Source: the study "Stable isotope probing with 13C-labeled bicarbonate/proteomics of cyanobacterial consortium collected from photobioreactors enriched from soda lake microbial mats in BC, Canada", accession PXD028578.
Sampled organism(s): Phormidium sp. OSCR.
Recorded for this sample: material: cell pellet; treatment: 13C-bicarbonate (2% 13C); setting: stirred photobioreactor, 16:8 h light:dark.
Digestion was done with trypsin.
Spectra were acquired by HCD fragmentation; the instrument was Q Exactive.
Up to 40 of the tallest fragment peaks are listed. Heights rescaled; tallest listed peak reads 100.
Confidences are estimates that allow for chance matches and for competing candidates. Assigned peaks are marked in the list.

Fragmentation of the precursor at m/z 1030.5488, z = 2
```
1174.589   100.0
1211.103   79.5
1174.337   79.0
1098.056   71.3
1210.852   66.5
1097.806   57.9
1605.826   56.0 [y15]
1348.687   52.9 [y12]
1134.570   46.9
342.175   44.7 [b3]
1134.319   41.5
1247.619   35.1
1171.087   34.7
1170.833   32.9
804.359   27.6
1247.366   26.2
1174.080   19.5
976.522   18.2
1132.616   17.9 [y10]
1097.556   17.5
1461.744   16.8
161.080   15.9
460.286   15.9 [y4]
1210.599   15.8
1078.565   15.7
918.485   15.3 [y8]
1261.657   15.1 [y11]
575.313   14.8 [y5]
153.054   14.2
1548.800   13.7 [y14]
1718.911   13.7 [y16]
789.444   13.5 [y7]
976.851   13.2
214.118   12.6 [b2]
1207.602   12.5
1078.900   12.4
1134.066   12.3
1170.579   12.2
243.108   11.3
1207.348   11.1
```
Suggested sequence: VNQIGSLSETLETIDLATR
ID confidence: confident, 99%
Modified residues: none | Precursor error: +1.6 ppm | Intensity explained: 24% | Bonds covered: 11 of 18 | Observed mass: 2059.083 Da | Order not shown by the fragments: V1-N2, S6-L7, T10-L11, T13-I14, L16-R19